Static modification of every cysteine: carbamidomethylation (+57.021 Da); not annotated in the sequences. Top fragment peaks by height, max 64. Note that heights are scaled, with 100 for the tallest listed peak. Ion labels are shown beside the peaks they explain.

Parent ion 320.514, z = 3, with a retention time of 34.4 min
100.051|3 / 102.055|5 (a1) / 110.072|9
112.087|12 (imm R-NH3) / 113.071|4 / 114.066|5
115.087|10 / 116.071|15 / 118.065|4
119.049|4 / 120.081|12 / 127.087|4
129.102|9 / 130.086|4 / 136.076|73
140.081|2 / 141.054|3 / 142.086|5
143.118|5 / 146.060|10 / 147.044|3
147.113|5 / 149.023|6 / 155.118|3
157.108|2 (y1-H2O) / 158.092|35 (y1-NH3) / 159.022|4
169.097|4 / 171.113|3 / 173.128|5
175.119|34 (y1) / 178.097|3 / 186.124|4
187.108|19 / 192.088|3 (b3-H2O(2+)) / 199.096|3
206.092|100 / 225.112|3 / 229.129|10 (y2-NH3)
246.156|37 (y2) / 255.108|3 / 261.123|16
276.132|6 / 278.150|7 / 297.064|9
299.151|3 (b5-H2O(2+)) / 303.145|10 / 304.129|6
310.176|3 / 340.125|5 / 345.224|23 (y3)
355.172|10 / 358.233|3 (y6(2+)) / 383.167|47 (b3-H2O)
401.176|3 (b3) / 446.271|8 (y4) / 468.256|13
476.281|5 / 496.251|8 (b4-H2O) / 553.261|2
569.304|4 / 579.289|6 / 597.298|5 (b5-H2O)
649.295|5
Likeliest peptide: EDRLTVAR (near certain, 99%)
Modified residues: none
Formula: C39H70N14O14
Matched intensity: 34%
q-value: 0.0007
Protein match: ATP synthase subunit beta, chloroplastic (atpB, P19366)
Species: Arabidopsis thaliana
Precursor neutral mass: 958.520 Da
Peptide ends: one end was not made by the enzyme

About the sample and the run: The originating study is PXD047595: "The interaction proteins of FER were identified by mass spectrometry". The sample under study is from Arabidopsis thaliana. The digestion used trypsin. Instrument = Q Exactive Plus; fragmentation = HCD.